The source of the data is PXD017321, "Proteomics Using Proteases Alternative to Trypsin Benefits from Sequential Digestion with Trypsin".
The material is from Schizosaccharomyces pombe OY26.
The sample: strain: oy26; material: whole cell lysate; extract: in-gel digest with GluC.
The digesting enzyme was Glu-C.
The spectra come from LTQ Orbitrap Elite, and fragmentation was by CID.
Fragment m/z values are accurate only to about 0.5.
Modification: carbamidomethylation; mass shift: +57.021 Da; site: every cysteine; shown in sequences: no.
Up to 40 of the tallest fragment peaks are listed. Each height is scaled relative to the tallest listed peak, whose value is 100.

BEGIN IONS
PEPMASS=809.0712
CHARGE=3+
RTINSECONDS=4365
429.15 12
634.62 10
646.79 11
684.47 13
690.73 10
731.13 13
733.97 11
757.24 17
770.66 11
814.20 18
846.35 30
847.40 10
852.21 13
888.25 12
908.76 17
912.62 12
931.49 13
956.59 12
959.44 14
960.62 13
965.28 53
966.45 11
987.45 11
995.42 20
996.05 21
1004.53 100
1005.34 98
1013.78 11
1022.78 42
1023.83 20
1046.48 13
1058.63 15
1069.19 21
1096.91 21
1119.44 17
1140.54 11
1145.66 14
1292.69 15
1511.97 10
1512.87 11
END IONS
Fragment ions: 1004.53 (y18^2+) | 965.28 (b18^2+) | 1022.78 (b19^2+) | 846.35 (b8) | 995.42 (y18-18^2+) | 1119.44 (y20^2+) | 908.76 (b17^2+) | 1292.69 (y11) | 959.44 (b9) | 852.21 (b16^2+) | 931.49 (a9) | 1046.48 (b10) | 912.62 (y16^2+) | 646.79 (y11^2+) | 733.97 (y13^2+) | 966.45 (y8) | 690.73 (y12^2+) | 847.40 (b8 M+1)
Peptide: TSTKPSEDLSSPTKKDLIDFSE
Posterior probability: 0.99
Modified residues: none | Chemical formula: C104H169N25O41 | Precursor mass error: +0.4 ppm | Share of listed intensity explained: 51% | Cleavages seen: 12 of 21 | From protein: HMG box-containing protein C28F2.11 (SPBC28F2.11, Q9USU7) | Location: 205-226 | Species: Schizosaccharomyces pombe | Neutral mass: 2424.192 Da | Order not shown by the fragments: T1-S2, T3-K4, P5-S6, E7-D8, P12-K14, K15-D16, F20-E22